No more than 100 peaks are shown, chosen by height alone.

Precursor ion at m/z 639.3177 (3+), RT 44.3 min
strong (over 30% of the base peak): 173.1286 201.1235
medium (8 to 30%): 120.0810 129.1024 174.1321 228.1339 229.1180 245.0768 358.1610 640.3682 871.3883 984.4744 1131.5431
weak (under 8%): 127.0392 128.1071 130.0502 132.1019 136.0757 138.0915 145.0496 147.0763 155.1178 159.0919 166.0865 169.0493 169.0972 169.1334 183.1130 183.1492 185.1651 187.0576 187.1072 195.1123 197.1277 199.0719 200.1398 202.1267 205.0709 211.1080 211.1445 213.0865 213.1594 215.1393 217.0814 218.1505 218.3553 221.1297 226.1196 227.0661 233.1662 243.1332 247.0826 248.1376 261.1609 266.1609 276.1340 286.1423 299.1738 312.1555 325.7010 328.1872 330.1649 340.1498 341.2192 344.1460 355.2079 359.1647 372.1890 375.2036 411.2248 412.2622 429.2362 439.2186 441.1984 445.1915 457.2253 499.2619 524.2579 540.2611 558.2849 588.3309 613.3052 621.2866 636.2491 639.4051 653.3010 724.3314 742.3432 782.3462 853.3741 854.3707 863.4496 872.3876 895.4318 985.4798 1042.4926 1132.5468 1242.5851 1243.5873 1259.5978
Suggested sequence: TVEDLVQFIEENGSHKA
Estimated probability: 99%
Next best: none found
Modified residues: none
Molecular formula: C83H130N22O30
Monoisotopic mass: 1914.9323 Da
Precursor mass error: -0.5 ppm
Intensity explained: 69%
Backbone bonds with an ion: 12 of 16
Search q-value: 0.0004
Observed mass: 1914.931 Da
Peptide ends: one end was not made by the enzyme
Explained peaks:
ion	m/z
imm F	120.08
a2	173.13
a2 isotope	174.13
b2-H2O	183.11
internal LV-CO	185.17
y2-H2O	200.14
b2	201.12
b2 isotope	202.13
internal VE-H2O	211.11
internal LV	213.16
internal IE-CO	215.14
internal ED-CO	217.08
y2	218.15
internal ED-H2O	227.07
internal VQ	228.13
internal VE	229.12
internal FI-CO	233.17
internal IE	243.13
internal ED	245.08
internal QF-CO	248.14
internal FI	261.16
internal HK	266.16
internal QF	276.13
b3-H2O	312.16
internal DLV	328.19
b3	330.16
internal EDL-H2O	340.15
internal LVQ	341.22
internal VED	344.15
y3	355.21
internal EDL	358.16
internal EDL isotope	359.16
internal VQF	375.20
b4	445.19
internal VEDL	457.23
y5	499.26
b5-H2O	540.26
y6	613.31
y7-H2O	724.33
y7	742.34
y8-H2O	853.37
y8-H2O isotope	854.37
y8	871.39
y8 isotope	872.39
y9	984.47
y9 isotope	985.48
y10	1131.54
y10 isotope	1132.55
y11-NH3	1242.59
y11-NH3 isotope	1243.59
y11	1259.60

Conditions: Sample details: organism: Alternaria alternata; material: resting conidia. Protein digestion was performed with trypsin. Spectra from Q Exactive.